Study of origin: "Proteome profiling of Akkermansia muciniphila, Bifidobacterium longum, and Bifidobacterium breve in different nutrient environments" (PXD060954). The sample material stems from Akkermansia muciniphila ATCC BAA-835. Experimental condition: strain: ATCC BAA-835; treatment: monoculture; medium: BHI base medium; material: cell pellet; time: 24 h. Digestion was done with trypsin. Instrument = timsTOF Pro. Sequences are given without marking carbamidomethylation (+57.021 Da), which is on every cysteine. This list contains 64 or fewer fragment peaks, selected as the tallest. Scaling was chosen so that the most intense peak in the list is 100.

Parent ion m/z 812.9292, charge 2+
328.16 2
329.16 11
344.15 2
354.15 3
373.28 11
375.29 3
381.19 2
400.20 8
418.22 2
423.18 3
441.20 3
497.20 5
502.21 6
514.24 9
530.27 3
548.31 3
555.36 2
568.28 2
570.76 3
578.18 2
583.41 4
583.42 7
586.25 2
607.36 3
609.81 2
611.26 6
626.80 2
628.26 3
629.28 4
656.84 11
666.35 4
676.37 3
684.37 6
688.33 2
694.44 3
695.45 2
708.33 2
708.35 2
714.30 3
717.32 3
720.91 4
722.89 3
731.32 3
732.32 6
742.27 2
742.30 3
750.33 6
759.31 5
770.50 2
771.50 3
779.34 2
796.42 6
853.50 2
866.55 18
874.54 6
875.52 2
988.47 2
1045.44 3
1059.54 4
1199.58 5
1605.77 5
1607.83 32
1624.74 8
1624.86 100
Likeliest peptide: WAAANNMPWPILLK
Confidence in the match: 90%
Could also be: none
Theoretical neutral mass: 1623.8596 Da; Precursor error: -9.7 ppm; Bond coverage: 7 of 13; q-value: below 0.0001; Protein: Redoxin domain protein (Amuc_0378, B2UNA5); Taxon: Akkermansia muciniphila; Measured neutral mass: 1623.844 Da
Peak identities:
329.16 → b3
373.28 → y3
400.20 → b4
497.20 → b5-NH3
514.24 → b5
583.42 → y5
607.36 → internal PWPIL
611.26 → b6-NH3
684.37 → y12++
742.30 → b7-NH3
759.31 → b7
866.55 → y7
1624.86 → parent